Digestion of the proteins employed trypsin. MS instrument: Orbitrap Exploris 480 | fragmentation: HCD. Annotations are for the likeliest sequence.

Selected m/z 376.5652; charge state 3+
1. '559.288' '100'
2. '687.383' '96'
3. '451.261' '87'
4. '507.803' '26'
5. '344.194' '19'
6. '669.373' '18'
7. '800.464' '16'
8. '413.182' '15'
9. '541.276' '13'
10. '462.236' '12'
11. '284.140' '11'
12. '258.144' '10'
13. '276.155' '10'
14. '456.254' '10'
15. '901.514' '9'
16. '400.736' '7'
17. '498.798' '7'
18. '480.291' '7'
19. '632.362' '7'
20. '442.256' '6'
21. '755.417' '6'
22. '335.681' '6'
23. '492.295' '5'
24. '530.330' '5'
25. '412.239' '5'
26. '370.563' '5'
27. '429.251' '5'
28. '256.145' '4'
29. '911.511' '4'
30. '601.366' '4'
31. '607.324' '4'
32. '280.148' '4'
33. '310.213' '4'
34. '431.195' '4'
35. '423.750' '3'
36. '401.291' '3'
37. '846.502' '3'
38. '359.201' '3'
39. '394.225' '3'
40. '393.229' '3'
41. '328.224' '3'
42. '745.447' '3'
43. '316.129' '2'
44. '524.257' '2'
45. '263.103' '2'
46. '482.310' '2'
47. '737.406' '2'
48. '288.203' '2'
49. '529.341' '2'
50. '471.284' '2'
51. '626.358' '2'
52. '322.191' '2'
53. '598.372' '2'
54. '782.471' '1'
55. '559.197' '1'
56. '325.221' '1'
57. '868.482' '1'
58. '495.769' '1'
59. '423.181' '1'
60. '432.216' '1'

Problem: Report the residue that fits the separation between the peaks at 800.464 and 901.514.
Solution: Here the gap is 101.050, a match for threonine (T) with its residue mass of 101.048.

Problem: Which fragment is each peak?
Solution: 276.16 is y2 | 462.24 is y3 | 559.29 is y4 | 280.15 is y4++ | 687.38 is y5 | 344.19 is y5++ | 800.46 is y6 | 400.74 is y6++ | 901.51 is y7 | 451.26 is y7++ | 507.80 is y8++ | 328.22 is b3 | 258.14 is y2-H2O | 541.28 is y4-H2O | 669.37 is y5-H2O | 335.68 is y5-NH3++ | 442.26 is y7-H2O++ | 498.80 is y8-H2O++ | 310.21 is b3-H2O | 325.22 is b6-NH3++ | 370.56 is p-H2O+++ | 256.15 is internal PW-CO | 284.14 is internal PW | 316.13 is internal WE | 413.18 is internal PWE

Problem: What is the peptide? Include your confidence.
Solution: {"LITIKPWEK": "very strong"}

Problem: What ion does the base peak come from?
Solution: At m/z 559.288: y4, corresponding to the last 4 residues (PWEK), charge 1+.

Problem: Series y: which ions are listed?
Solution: y2, y3, y4, y5, y6, y7 and y8.

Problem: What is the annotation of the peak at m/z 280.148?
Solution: m/z 280.148 is due to y4++, that is, the last 4 residues (PWEK), charge 2+.